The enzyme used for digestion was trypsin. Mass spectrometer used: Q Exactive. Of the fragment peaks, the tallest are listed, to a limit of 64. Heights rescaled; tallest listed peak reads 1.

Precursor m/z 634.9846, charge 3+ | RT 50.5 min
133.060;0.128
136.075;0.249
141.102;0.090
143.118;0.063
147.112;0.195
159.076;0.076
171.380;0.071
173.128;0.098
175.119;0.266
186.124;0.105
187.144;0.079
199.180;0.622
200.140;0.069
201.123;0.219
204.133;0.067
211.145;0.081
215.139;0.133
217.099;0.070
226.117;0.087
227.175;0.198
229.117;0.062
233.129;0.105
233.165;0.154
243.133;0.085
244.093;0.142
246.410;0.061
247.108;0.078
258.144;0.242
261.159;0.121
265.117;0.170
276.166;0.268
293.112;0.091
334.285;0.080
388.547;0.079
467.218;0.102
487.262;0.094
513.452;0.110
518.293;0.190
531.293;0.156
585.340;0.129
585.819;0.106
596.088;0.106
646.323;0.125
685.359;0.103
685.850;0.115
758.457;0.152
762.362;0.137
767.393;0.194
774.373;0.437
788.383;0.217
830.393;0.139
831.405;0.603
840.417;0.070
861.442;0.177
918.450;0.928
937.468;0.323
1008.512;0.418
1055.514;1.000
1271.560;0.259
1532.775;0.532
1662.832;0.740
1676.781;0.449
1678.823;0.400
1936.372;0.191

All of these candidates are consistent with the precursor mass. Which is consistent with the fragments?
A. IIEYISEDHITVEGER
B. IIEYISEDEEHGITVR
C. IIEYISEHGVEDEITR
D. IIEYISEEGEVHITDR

Answer: C, IIEYISEHGVEDEITR.

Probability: 0.99
Annotation: y1 (175.119); y2 (276.166); y4 (518.293); y6 (762.362); y8 (918.450); y9 (1055.514); y13^2+ (774.373); y14 (1676.781); b2 (227.175); y3-H2O^2+ (186.124); a2 (199.180); imm. Y (136.075)